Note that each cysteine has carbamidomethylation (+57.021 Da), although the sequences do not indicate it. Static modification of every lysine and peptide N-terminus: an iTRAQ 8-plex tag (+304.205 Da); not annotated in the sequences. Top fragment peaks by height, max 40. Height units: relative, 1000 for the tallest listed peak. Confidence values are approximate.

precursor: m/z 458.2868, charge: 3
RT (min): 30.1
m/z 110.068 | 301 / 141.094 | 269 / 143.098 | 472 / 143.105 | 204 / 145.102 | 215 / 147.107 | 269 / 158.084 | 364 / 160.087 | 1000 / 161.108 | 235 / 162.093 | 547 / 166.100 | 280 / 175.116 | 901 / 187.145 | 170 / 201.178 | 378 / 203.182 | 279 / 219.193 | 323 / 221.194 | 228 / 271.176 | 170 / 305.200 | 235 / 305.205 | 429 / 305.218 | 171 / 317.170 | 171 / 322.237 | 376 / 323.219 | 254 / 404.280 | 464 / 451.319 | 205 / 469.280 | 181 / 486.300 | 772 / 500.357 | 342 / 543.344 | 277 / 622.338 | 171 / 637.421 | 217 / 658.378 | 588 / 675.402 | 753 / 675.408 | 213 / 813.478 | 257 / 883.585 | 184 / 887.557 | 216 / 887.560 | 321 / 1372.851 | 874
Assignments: 175.12: y1 | 271.18: y2-NH3 | 404.28: b1 | 469.28: y4-NH3 | 486.30: y4 | 543.34: b7²⁺ | 658.38: b3-NH3 | 675.41: b3 | 813.48: y7 | 887.56: b5 | 1372.85: parent
Match: VRDIVPTLR, probability 99%
Chemical formula: C54[13C]7H109N18[15N]O16
Theoretical neutral mass: 1371.8505 Da
Precursor mass error: -8.7 ppm
Matched intensity: 35%
Bonds covered: 6 of 8
Source protein: 2-hydroxyacyl-CoA lyase 2 (Ilvbl, Q8BU33)
Position in protein: 182-190
Protein's organism: Mus musculus
Order not fixed by the main ion series: I4-V5, P6-T7

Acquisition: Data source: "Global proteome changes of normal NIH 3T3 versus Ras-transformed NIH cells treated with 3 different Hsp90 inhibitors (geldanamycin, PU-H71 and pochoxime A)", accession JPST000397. The material is from Mus musculus. Conditions of this sample: material: cultured fibroblast cells; time: 24 h treatment; medium: DMEM with 10% fetal bovine serum; mixed in run: normal NIH-3T3 and Ras-transformed NIH-3T3 cells treated with vehicle (DMSO), geldanamycin, PU-H71 or pochoxime A. enzyme=trypsin. Measured on TripleTOF 5600.